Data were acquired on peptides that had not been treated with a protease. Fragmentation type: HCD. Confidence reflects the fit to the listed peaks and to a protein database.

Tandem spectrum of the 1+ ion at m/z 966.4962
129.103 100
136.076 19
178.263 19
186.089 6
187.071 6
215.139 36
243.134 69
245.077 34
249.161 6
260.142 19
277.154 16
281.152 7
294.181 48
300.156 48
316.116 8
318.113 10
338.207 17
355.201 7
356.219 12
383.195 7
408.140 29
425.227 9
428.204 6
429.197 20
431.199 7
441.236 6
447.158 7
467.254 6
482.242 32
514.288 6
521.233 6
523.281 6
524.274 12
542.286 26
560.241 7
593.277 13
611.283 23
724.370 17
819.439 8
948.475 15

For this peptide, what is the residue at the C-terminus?
Phenylalanine (F)

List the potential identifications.
EIIEGMKF
Confidence: 99%

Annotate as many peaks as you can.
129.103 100 ?
136.076 19 ?
178.263 19 ?
186.089 6 ?
187.071 6 int EG
215.139 36 a2
243.134 69 b2
245.077 34 ?
249.161 6 ?
260.142 19 int MK
277.154 16 ?
281.152 7 ?
294.181 48 y2
300.156 48 int IEG
316.116 8 ?
318.113 10 int EGM
338.207 17 ?
355.201 7 ?
356.219 12 b3
383.195 7 ?
408.140 29 ?
425.227 9 y3
428.204 6 ?
429.197 20 ?
431.199 7 int IEGM
441.236 6 ?
447.158 7 ?
467.254 6 b4-H2O
482.242 32 y4
514.288 6 a5
521.233 6 ?
523.281 6 ?
524.274 12 b5-H2O
542.286 26 b5
560.241 7 ?
593.277 13 y5-H2O
611.283 23 y5
724.370 17 y6
819.439 8 y7-H2O
948.475 15 parent-H2O

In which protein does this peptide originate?
60 kDa heat shock protein, mitochondrial (HSPD1, P10809), residues 212 to 219.